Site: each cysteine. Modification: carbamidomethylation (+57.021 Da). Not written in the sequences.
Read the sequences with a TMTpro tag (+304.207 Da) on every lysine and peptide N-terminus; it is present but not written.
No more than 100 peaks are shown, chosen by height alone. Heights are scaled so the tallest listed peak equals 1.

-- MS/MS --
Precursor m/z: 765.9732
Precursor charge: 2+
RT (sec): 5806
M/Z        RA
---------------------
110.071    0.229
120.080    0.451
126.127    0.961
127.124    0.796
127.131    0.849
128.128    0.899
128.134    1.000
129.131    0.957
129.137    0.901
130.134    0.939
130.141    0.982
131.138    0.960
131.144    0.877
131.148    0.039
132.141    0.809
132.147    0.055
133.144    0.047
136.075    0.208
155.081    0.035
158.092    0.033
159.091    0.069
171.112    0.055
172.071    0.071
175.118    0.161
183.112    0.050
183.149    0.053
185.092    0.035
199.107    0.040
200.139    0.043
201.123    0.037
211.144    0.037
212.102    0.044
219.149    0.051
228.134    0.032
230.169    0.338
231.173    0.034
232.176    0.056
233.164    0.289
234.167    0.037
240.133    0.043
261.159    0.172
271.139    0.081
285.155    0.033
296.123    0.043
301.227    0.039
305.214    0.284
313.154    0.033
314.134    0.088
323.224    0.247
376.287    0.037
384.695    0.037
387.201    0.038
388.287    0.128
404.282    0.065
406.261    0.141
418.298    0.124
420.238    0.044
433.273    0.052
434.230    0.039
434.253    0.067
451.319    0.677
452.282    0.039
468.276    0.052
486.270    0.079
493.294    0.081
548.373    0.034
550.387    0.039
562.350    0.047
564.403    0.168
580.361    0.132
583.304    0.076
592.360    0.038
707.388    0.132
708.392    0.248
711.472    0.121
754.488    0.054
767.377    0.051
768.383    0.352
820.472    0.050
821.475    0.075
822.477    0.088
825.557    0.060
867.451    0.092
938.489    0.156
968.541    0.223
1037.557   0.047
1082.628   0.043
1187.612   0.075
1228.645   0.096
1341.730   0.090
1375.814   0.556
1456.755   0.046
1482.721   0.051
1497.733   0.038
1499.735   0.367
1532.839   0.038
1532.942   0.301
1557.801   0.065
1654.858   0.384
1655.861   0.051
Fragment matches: 451.32 is y1 +K, 564.40 is y2 +I, 711.47 is y3 +F, 406.26 is b1 +T, 493.29 is b2 +S, 592.36 is b3 +V, 707.39 is b4 +D, 820.47 is b5 +I, 120.08 is immonium F, 305.21 is cleaved tag, 126.13 is reporter ion, 127.12 is reporter ion, 127.13 is reporter ion, 128.13 is reporter ion, 128.13 is reporter ion, 129.13 is reporter ion, 129.14 is reporter ion, 130.13 is reporter ion, 130.14 is reporter ion, 131.14 is reporter ion, 131.14 is reporter ion, 131.15 is reporter ion, 132.14 is reporter ion, 132.15 is reporter ion, 133.14 is reporter ion
Matches:
1) TSVDIFIK: secure
Cleavages seen: 7 of 7; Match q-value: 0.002; Protein match: CD109 antigen (Cd109, Q8R422); Position in protein: 161-168; Organism: Mus musculus; Observed mass: 1529.932 Da

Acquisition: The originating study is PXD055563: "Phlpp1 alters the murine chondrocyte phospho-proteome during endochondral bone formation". Species: Mus musculus. Recorded for this sample: material: chondrocytes; extract: total protein (unenriched); fraction: 01. The peptides result from digestion with trypsin. Measured on Orbitrap Fusion Lumos.